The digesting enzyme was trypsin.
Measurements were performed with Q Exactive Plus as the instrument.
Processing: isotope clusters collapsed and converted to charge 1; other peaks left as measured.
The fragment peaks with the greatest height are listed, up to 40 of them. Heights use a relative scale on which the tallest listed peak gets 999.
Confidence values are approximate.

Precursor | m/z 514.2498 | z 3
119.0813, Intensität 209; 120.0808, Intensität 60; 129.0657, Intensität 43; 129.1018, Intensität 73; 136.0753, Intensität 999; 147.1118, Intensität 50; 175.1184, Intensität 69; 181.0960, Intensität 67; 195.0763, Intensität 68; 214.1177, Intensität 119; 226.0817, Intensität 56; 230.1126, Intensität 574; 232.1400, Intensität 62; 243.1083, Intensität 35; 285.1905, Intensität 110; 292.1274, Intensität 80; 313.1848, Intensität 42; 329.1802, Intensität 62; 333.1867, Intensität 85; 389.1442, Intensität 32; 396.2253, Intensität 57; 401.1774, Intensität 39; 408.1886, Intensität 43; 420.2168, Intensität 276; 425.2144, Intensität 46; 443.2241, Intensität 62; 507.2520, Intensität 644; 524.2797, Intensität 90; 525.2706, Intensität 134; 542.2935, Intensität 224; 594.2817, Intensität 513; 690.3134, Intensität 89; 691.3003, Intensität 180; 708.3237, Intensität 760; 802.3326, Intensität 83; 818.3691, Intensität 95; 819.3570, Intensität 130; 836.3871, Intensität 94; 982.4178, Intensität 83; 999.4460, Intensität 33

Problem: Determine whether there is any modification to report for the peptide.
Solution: No, none.

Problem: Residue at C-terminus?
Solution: R = arginine.

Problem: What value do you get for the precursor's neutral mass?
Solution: That works out to 1539.728 Da: (m/z − 1.00728) × 3.

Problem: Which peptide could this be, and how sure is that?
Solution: {"TQVGGVYQNSSSTGR": "99%"}

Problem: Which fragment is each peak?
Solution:
| m/z | ion |
|---|---|
| 175.1184 | y1 |
| 232.1400 | y2 |
| 333.1867 | y3 |
| 420.2168 | y4 |
| 507.2520 | y5 |
| 594.2817 | y6 |
| 708.3237 | y7 |
| 836.3871 | y8 |
| 999.4460 | y9 |
| 230.1126 | b2 |
| 329.1802 | b3 |
| 443.2241 | b5 |
| 542.2935 | b6 |
| 690.3134 | y7-18 |
| 691.3003 | y7-17 |
| 818.3691 | y8-18 |
| 819.3570 | y8-17 |
| 982.4178 | y9-17 |
| 425.2144 | b5-18 |
| 524.2797 | b6-18 |
| 525.2706 | b6-17 |
| 214.1177 | int VGG |
| 243.1083 | int QN |
| 292.1274 | int YQ |
| 313.1848 | int VGGV |
| 136.0753 | Y immonium |

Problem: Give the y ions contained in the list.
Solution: y1, y2, y3, y4, y5, y6, y7, y8 and y9.